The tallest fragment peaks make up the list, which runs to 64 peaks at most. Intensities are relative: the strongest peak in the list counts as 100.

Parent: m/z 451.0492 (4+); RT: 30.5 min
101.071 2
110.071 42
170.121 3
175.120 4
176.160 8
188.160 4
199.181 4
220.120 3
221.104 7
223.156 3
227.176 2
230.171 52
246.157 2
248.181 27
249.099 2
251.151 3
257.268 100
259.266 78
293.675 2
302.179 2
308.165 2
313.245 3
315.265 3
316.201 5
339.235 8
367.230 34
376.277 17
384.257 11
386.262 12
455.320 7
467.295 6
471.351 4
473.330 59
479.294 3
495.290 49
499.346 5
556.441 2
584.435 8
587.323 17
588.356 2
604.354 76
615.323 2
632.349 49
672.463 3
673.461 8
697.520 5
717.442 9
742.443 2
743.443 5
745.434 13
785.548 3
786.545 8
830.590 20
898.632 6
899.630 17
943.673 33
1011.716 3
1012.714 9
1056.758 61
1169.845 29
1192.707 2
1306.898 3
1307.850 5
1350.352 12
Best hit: (+229.16)-HQHLLIK(+229.16)PK(+229.16) (99%)
Formula: C76[13C]12H148N19[15N]3O17 | Calculated mass: 1800.1706 Da | Matched intensity: 61% | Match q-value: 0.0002 | Protein: Putative teichuronic acid biosynthesis glycosyltransferase TuaC (tuaC, O32272) | Protein positions: 326-334 | Neutral mass: 1800.168 Da | Order not shown by the fragments: none
Matched peaks: a3 (604.354); y5 (1056.758); y2 (473.330); whole tag (230.171); b2 (495.290); b3 (632.349); imm. H (110.071); b1 (367.230); y4 (943.673); y6 (1169.845); y3 (830.590); y1 (376.277); b4 (745.434); a4 (717.442); a1 (339.235); int LIK(+229.16) (584.435); y2-H2O (455.320); a2 (467.295); int LLIK(+229.16) (697.520); int IK(+229.16) (471.351); int LL-CO (199.181); int HL-CO (223.156); int HL (251.151); y7 (1306.898); int LL (227.176); b3-NH3²⁺ (308.165); imm. Q (101.071); b3-NH3 (615.323)

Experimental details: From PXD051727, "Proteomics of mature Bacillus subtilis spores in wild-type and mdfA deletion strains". Material from Bacillus subtilis PY79 was analysed. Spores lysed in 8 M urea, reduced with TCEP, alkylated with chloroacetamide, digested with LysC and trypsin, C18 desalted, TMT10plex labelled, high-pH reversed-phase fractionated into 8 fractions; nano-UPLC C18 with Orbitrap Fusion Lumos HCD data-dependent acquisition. Conditions of this sample: strain: PY79; material: mature spores; extract: high pH reversed-phase peptide fraction; fraction: 8. The proteins were cleaved with trypsin.